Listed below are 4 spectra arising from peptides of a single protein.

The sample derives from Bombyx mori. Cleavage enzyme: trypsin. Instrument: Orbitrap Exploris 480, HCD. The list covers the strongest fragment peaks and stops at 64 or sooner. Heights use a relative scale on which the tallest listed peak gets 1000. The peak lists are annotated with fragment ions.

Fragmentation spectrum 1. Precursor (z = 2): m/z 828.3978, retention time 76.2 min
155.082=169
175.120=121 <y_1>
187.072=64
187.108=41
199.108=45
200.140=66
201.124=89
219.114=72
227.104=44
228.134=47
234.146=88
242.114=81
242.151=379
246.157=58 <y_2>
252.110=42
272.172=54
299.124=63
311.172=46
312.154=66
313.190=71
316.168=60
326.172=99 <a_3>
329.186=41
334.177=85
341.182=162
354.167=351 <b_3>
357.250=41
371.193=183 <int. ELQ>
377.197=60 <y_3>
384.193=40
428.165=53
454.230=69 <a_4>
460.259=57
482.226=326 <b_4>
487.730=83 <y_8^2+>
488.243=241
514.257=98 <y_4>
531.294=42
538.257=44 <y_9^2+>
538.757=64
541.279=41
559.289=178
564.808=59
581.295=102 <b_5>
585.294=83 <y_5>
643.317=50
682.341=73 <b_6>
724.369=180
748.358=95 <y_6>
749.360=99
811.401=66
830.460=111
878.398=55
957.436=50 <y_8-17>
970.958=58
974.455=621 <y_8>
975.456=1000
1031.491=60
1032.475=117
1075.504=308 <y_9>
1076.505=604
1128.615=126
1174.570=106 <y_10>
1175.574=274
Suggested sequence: (pyro)-QELQVTPEYAHMAR
Confidence in the match: confident, 99%

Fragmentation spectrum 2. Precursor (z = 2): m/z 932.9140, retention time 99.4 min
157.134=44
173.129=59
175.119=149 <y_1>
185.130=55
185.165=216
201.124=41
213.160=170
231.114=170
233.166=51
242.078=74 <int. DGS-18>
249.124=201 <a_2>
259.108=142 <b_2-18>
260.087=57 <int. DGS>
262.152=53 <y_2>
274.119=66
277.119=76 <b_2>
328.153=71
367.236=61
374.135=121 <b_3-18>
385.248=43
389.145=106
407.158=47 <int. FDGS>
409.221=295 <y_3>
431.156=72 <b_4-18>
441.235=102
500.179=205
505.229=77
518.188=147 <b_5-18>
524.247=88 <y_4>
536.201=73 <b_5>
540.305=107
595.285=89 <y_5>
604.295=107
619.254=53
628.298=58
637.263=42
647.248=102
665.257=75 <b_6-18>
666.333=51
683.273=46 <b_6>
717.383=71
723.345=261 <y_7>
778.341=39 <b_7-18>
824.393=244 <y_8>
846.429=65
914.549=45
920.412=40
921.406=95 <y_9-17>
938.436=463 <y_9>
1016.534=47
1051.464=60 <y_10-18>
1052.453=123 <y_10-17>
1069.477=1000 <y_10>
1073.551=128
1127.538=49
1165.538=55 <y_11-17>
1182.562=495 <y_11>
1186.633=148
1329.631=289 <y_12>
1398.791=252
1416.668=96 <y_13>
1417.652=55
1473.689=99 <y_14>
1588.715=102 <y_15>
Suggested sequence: EFDGSFIMNTGAADFSR
Confidence in the match: confident, 99%

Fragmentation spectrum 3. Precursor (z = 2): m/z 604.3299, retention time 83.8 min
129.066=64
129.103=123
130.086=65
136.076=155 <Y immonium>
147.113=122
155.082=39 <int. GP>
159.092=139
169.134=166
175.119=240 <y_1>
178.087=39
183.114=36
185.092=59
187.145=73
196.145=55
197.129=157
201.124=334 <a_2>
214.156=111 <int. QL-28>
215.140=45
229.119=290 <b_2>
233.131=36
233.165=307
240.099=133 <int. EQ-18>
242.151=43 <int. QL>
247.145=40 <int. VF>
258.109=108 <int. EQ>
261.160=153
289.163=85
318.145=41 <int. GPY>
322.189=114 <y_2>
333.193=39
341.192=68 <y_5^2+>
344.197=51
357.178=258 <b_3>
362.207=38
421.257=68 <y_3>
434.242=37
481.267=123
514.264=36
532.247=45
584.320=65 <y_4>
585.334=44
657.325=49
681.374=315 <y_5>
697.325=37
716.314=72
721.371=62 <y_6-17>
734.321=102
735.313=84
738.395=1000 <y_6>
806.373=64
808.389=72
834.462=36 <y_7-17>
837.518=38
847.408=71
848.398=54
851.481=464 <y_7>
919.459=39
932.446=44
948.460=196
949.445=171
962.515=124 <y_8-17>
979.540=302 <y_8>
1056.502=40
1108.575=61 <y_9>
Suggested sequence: VEQLGPYVFR
Confidence in the match: confident, 99%

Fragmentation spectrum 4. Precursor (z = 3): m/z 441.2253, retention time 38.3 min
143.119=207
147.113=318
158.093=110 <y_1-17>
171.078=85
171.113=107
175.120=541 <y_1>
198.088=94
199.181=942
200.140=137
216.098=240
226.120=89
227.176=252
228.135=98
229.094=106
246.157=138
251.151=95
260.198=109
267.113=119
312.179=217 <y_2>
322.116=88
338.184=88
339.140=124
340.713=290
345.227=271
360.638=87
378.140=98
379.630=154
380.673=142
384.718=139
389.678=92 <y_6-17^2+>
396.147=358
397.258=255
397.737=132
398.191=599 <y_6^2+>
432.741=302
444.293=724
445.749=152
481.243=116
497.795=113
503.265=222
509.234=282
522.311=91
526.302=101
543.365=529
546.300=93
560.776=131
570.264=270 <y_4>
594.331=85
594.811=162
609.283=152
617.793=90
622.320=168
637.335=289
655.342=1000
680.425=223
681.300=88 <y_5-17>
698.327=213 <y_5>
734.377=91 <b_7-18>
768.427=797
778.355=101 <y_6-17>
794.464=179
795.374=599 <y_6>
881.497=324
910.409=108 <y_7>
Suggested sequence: IQGLDPQEEHR
Confidence in the match: fairly confident, 90%
Probably co-isolated: TNNLSNHVVVAR [z=3] - b_2 216.098, y_2 246.157, y_3 345.227, y_4 444.293, y_5 543.365, y_6 680.425, y_7 794.464, y_8 881.497

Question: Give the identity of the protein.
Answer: Cameo1 (Cameo1, D2KXB2).

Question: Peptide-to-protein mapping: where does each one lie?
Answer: VEQLGPYVFR (87-96), EFDGSFIMNTGAADFSR (219-235), IQGLDPQEEHR (366-376), QELQVTPEYAHMAR (427-440).

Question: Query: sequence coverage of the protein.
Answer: 52 of 495 residues covered (11%).